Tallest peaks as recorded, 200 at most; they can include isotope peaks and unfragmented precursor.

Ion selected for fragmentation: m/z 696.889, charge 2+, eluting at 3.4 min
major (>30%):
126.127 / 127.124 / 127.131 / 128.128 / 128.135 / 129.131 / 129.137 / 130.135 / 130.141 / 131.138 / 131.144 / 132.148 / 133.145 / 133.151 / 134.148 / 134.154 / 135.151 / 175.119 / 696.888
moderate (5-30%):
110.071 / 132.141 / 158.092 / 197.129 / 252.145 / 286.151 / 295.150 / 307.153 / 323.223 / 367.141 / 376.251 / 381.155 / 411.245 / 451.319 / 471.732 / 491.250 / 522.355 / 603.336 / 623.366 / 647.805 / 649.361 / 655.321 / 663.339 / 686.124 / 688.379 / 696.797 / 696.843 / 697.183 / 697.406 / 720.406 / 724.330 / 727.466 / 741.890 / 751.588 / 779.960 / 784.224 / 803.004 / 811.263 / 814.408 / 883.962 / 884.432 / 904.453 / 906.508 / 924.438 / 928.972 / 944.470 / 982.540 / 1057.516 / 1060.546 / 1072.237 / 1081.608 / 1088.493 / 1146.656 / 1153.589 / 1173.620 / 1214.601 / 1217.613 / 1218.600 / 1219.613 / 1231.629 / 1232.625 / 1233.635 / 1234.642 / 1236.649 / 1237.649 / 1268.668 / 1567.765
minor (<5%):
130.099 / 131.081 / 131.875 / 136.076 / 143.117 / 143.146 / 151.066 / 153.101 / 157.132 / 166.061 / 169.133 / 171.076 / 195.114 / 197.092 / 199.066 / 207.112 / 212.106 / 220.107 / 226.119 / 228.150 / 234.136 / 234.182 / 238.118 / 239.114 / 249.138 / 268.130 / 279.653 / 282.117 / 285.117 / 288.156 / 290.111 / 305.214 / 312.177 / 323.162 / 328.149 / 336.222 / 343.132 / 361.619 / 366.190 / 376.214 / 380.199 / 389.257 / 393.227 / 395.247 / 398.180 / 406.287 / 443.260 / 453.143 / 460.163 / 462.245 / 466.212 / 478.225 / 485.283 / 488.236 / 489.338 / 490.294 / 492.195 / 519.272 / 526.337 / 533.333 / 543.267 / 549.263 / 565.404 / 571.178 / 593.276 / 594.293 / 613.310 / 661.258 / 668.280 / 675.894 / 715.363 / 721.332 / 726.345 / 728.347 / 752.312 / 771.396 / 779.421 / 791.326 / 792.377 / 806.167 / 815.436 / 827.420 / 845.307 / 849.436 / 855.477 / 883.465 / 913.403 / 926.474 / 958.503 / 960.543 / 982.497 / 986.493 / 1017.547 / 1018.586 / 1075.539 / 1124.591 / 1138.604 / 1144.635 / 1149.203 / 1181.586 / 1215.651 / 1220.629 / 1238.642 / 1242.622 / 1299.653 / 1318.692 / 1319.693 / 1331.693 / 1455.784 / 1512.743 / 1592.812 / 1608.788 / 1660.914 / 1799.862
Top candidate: [TMTpro]-ALC[Carbamidomethyl]AYVVHR (confidence 0.99)
Modified residues: a TMTpro tag on the N-terminus and carbamidomethylation on C3
Chemical formula: C56[13C]7H102N16[15N]2O15S
Monoisotopic mass: 1391.7668 Da
Matched intensity: 50%
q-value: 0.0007
Protein match: EMILIN-3 (EMILIN3, Q9NT22)
Taxon: Homo sapiens
Neutral mass: 1391.763 Da
Fragment assignments:
175.12,y1
312.18,y2
411.25,y3
904.45,y7
1017.55,y8
376.25,b1
489.34,b2
649.36,b3
720.41,b4
883.47,b5
982.54,b6
1081.61,b7
158.09,y1-NH3
295.15,y2-NH3
855.48,a5
688.38,p-NH3^2+
110.07,immonium H
136.08,immonium Y
305.21,tag ion
126.13,reporter ion
127.12,reporter ion
127.13,reporter ion
128.13,reporter ion
128.14,reporter ion
129.13,reporter ion
129.14,reporter ion
130.14,reporter ion
130.14,reporter ion
131.14,reporter ion
131.14,reporter ion
132.14,reporter ion
132.15,reporter ion
133.15,reporter ion
133.15,reporter ion
134.15,reporter ion
134.15,reporter ion
135.15,reporter ion

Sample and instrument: In terms of species, the sample is from Homo sapiens. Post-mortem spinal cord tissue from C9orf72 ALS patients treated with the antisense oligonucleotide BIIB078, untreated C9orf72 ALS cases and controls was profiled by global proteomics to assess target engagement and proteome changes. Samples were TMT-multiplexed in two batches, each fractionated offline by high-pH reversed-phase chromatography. Experimental condition: run type: fraction series; material: spinal cord tissue; extract: high-pH reversed-phase peptide fraction; fraction: 06. Protease for the digest: trypsin. Run on Orbitrap Astral, fragmented with HCD.